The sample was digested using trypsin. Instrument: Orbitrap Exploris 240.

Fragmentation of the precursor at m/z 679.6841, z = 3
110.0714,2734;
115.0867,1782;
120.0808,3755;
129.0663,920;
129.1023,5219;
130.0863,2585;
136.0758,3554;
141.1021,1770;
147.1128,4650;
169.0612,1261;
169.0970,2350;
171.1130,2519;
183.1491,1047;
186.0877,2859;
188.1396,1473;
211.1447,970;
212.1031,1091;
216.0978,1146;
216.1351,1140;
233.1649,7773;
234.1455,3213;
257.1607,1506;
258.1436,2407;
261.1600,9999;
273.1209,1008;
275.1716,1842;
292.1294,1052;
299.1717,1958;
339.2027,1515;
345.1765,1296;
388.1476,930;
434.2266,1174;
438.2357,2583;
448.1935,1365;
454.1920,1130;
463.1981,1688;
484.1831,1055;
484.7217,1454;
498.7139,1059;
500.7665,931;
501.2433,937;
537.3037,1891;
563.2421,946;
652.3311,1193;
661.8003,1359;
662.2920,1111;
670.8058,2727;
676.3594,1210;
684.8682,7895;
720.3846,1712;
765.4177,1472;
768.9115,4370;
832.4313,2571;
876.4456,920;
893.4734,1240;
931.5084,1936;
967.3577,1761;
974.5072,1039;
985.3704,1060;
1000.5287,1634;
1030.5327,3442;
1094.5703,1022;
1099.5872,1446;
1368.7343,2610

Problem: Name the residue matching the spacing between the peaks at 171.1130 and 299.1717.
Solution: Measured gap 128.0587 versus residue mass 128.0586: a match to glutamine (Q).

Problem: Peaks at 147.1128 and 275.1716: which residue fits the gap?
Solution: Peak-to-peak difference 128.0588; matches glutamine (Q), residue mass 128.0586.

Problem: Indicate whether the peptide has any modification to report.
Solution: Negative.

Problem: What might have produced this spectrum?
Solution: LGQSDPAPLQHQLDVYQK, high

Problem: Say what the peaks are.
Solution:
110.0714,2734 imm. H;
115.0867,1782 ?;
120.0808,3755 ?;
129.0663,920 ?;
129.1023,5219 y1-18;
130.0863,2585 y1-17;
136.0758,3554 imm. Y;
141.1021,1770 ?;
147.1128,4650 y1;
169.0612,1261 ?;
169.0970,2350 ?;
171.1130,2519 b2;
183.1491,1047 ?;
186.0877,2859 ?;
188.1396,1473 ?;
211.1447,970 ?;
212.1031,1091 ?;
216.0978,1146 ?;
216.1351,1140 ?;
233.1649,7773 ?;
234.1455,3213 ?;
257.1607,1506 y2-18;
258.1436,2407 y2-17;
261.1600,9999 ?;
273.1209,1008 internal-GQS;
275.1716,1842 y2;
292.1294,1052 ?;
299.1717,1958 b3;
339.2027,1515 internal-PLQ;
345.1765,1296 ?;
388.1476,930 internal-GQSD;
434.2266,1174 ?;
438.2357,2583 y3;
448.1935,1365 ?;
454.1920,1130 ?;
463.1981,1688 ?;
484.1831,1055 ?;
484.7217,1454 ?;
498.7139,1059 ?;
500.7665,931 ?;
501.2433,937 ?;
537.3037,1891 y4;
563.2421,946 ?;
652.3311,1193 y5;
661.8003,1359 ?;
662.2920,1111 ?;
670.8058,2727 ?;
676.3594,1210 y11-17(2+);
684.8682,7895 y11(2+);
720.3846,1712 y12(2+);
765.4177,1472 y6;
768.9115,4370 y13(2+);
832.4313,2571 ?;
876.4456,920 y7-17;
893.4734,1240 y7;
931.5084,1936 ?;
967.3577,1761 ?;
974.5072,1039 ?;
985.3704,1060 ?;
1000.5287,1634 ?;
1030.5327,3442 y8;
1094.5703,1022 ?;
1099.5872,1446 ?;
1368.7343,2610 y11

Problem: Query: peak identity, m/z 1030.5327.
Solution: The signal at m/z 1030.5327 is annotated y8: the last 8 residues (HQLDVYQK), charge 1+.

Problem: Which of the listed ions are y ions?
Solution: y1, y2, y3, y4, y5, y6, y7, y8, y11, y12 and y13.

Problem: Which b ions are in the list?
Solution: b2 and b3.